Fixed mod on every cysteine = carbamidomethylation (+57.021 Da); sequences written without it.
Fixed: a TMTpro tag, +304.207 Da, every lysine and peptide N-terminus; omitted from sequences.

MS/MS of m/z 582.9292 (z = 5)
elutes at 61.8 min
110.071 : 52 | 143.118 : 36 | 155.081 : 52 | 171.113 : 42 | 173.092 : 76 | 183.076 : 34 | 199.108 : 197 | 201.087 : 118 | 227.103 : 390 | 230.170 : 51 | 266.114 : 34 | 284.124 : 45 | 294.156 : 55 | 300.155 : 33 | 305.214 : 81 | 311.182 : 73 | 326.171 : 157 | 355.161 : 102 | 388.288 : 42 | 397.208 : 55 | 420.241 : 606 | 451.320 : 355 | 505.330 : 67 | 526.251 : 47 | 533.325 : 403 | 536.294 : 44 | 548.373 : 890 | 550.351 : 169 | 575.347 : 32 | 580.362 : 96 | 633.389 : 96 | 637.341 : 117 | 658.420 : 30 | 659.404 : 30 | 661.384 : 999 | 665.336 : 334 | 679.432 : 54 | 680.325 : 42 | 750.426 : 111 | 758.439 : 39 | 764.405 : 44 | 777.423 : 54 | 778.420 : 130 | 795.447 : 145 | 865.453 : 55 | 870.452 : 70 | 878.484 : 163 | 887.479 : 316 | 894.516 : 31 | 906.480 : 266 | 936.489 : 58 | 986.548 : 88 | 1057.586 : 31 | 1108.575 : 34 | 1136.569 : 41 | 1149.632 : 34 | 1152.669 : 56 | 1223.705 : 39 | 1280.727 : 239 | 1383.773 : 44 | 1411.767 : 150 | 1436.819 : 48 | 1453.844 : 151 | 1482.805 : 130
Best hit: DIQPEVAEATVPGRPGAELQPK
How sure: 90%
Alternative assignments: none in contention
Mods: only the fixed ones | Calculated monoisotopic mass: 2909.6108 Da | Mass error: -0.4 ppm | Backbone bonds with an ion: 10 of 21 | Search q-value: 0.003 | Protein: Mitochondrial proton/calcium exchanger protein (Letm1, Q5XIN6) | Measured neutral mass: 2909.610 Da
Ion assignments:
  143.118 VA-CO internal
  155.081 PG internal
  171.113 VA internal
  173.092 AT internal
  183.076 AE-H2O internal
  199.108 PE-CO internal
  201.087 AE internal
  227.103 PE internal
  300.155 EVA internal
  305.214 intact tag
  311.182 PGR internal
  326.171 PEV internal
  355.161 QPE internal
  397.208 PEVA internal
  420.241 b1+
  451.320 y1+
  505.330 a2+
  526.251 PEVAE internal
  533.325 b2+
  536.294 PGRPGA internal
  548.373 y2+
  633.389 a3+
  658.420 y3-H2O+
  659.404 y3-NH3+
  661.384 b3+
  758.439 b4+
  870.452 b5-NH3+
  887.479 b5+
  986.548 b6+
  1057.586 b7+
  1436.819 y11-NH3+
  1453.844 y11+

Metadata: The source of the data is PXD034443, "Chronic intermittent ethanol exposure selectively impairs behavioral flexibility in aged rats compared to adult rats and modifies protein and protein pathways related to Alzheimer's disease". Sampled organism(s): Rattus norvegicus. Sample conditions: material: hippocampus; time: aged (70 weeks old at start); tmt mix: ethanol gavage and water gavage rats; fraction: 18. Protease: trypsin. MS instrument: Q Exactive HF.